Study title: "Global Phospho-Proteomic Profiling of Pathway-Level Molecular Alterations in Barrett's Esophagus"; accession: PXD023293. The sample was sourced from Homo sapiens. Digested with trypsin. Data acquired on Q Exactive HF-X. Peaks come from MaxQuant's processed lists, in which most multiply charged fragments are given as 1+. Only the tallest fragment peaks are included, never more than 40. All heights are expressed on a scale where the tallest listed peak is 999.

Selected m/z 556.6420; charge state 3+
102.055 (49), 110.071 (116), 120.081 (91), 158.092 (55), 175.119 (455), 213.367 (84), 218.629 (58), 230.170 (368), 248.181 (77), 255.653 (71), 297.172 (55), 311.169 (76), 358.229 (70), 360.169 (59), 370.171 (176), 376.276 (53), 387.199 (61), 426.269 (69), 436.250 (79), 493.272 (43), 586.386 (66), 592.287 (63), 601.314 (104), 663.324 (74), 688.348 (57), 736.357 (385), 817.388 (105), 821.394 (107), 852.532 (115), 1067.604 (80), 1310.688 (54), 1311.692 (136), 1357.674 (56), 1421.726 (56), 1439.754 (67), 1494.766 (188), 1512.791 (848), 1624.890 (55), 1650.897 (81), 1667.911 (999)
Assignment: (+229.16)-QGGESETFAK(+229.16)R [99%]
Calculated mass: 1666.9044 Da
Matched intensity: 45%
Observed mass: 1666.904 Da
Peak annotations: {"175.119": "y1", "426.269": "y5++", "1067.604": "y7", "1310.688": "y10", "358.229": "b1", "601.314": "b4", "688.348": "b5", "817.388": "b6", "158.092": "y1-NH3", "586.386": "y3-NH3", "1667.911": "p", "102.055": "Imm-E", "120.081": "Imm-F", "230.170": "cleaved tag"}